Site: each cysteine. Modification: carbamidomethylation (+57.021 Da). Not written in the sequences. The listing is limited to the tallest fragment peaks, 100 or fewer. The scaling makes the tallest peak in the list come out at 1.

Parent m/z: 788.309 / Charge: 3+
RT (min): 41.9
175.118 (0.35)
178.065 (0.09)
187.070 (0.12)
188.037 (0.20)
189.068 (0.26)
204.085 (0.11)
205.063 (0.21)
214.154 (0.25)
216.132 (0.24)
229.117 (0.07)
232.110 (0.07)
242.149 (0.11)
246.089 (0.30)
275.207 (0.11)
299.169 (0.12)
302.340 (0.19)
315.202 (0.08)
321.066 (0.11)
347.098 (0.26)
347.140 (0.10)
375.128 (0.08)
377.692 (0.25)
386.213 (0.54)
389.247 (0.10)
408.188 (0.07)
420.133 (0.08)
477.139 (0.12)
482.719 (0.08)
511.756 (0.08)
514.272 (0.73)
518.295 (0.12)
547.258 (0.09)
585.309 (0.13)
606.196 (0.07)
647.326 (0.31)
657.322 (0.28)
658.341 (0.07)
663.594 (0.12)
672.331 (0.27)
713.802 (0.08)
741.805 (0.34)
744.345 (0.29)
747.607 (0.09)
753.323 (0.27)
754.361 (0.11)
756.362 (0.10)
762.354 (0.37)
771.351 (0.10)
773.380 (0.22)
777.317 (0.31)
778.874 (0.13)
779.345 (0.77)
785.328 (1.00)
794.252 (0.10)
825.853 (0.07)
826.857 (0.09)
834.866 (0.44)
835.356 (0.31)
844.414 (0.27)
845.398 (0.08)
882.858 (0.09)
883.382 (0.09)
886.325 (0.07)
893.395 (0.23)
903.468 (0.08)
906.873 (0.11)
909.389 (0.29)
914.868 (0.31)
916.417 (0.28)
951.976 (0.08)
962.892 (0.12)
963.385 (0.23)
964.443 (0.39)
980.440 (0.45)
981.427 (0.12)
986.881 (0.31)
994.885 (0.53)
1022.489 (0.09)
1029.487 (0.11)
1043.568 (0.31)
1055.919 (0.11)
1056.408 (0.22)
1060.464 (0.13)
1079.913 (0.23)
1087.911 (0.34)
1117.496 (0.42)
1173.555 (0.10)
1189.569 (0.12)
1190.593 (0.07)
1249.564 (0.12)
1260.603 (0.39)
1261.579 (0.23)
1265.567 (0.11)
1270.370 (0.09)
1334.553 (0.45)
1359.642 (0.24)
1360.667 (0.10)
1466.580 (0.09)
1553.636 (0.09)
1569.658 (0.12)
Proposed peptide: GMGECCVSGCGDIAM[+15.9949]DEENKK
Assignment confidence: 99%
Other contenders: none close
Molecular formula: C89H147N27O38S5 | Monoisotopic mass: 2361.9004 Da | Share of listed intensity explained: 36% | Bond coverage: 16 of 20 | Observed mass: 2361.905 Da
Marked peaks:
m/z 785.328: y_14++
m/z 994.885: y_17++
m/z 980.440: y_8
m/z 834.866: y_15++
m/z 762.354: y_6
m/z 741.805: y_13++
m/z 1087.911: y_19++
m/z 914.868: y_16++
m/z 647.326: y_5
m/z 246.089: b_3
m/z 744.345: y_6-H2O
m/z 909.389: y_7
m/z 753.323: y_14-CH4SO++
m/z 347.098: int(GEC)
m/z 189.068: b_2
m/z 963.385: y_8-NH3
m/z 1569.658: y_14
m/z 962.892: y_17-CH4SO++
m/z 518.295: y_4
m/z 1055.919: y_19-CH4SO++
m/z 275.207: y_2
m/z 1265.567: y_11
m/z 794.252: b_7
m/z 389.247: y_3
m/z 1270.370: b_12
m/z 547.258: y_9++
m/z 845.398: y_7-CH4SO
m/z 375.128: b_4
m/z 420.133: int(CCV)
m/z 825.853: y_15-H2O++

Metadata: The peptides result from digestion with trypsin.